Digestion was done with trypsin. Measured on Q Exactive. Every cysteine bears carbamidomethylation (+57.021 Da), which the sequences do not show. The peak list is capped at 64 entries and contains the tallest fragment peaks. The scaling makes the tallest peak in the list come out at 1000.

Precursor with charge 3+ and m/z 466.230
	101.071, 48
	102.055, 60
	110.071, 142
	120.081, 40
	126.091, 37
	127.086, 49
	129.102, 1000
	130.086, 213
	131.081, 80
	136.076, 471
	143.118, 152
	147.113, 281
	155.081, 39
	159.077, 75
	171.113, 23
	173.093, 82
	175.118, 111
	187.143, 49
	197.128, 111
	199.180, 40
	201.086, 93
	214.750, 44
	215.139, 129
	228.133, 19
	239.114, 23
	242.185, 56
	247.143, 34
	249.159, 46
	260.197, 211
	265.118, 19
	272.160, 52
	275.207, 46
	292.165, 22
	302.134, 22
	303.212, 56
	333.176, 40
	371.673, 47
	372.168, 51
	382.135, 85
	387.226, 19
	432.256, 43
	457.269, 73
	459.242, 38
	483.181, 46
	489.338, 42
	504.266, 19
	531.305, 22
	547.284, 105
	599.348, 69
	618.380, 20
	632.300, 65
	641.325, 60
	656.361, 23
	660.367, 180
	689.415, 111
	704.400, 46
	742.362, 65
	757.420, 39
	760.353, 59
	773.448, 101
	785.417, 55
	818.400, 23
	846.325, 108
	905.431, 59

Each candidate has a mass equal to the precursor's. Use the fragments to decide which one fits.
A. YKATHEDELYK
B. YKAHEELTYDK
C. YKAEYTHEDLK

C, namely YKAEYTHEDLK. Matches among the b and y ions: 2 for A, 2 for B and 6 for C.

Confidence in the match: 99%
Matched peaks:
* 102.055 = immonium E
* 110.071 = immonium H
* 129.102 = y1-H2O+
* 130.086 = y1-NH3+
* 136.076 = immonium Y
* 147.113 = y1+
* 242.185 = y2-H2O+
* 260.197 = y2+
* 292.165 = b2+
* 382.135 = HED internal
* 483.181 = THED internal
* 504.266 = y4+
* 641.325 = y5+
* 905.431 = y7+